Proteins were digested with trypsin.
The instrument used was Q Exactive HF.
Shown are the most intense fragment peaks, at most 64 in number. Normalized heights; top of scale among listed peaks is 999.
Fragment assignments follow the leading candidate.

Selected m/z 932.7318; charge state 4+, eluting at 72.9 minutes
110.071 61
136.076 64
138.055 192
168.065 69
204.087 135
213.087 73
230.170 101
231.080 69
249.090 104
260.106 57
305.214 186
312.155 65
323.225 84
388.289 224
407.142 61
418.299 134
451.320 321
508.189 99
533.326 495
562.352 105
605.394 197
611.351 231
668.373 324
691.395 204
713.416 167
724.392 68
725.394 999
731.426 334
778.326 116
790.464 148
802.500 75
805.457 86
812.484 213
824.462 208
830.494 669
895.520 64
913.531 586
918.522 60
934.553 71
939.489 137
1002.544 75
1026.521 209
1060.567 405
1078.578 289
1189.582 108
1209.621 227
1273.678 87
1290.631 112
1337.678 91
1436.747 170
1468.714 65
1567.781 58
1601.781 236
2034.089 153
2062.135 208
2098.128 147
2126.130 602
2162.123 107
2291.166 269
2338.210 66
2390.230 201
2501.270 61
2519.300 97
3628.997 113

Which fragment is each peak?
[(451.320, "y1 +K(tmtpro)"), (611.351, "y2 +C(cam)"), (668.373, "y3 +G"), (725.394, "y4 +G"), (824.462, "y5 +V"), (939.489, "y6 +D"), (1026.521, "y7 +S"), (1189.582, "y8 +Y"), (1290.631, "y9 +T"), (1601.781, "y12 +PDV"), (2034.089, "y13 +K(tmtpro)"), (2519.300, "y17"), (418.299, "b1 +(tmtpro)-I"), (533.326, "b2 +D"), (731.426, "b4 +PT"), (830.494, "b5 +V"), (1078.578, "b7 +TM(ox)"), (1209.621, "b8 +M"), (1337.678, "b9 +Q"), (1436.747, "b10 +V"), (2501.270, "y17-H2O"), (713.416, "b4-H2O"), (812.484, "b5-H2O"), (913.531, "b6-H2O"), (1060.567, "b7-H2O"), (1273.678, "b9-CH4SO"), (802.500, "a5"), (213.087, "int DP"), (231.080, "int TM(ox)-H2O"), (249.090, "int TM(ox)"), (260.106, "int MQ"), (312.155, "int PDV"), (407.142, "int M(ox)MQ"), (508.189, "int TM(ox)MQ"), (562.352, "int EK(tmtpro)"), (691.395, "int EEK(tmtpro)"), (790.464, "int VEEK(tmtpro)"), (136.076, "imm(Y)"), (305.214, "whole tag")]

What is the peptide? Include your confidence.
(tmtpro)-IDPTVTM(ox)MQVEEK(tmtpro)PDVTYSDVGGC(cam)K(tmtpro)
Match confidence: confident, 99%
Also possible: none close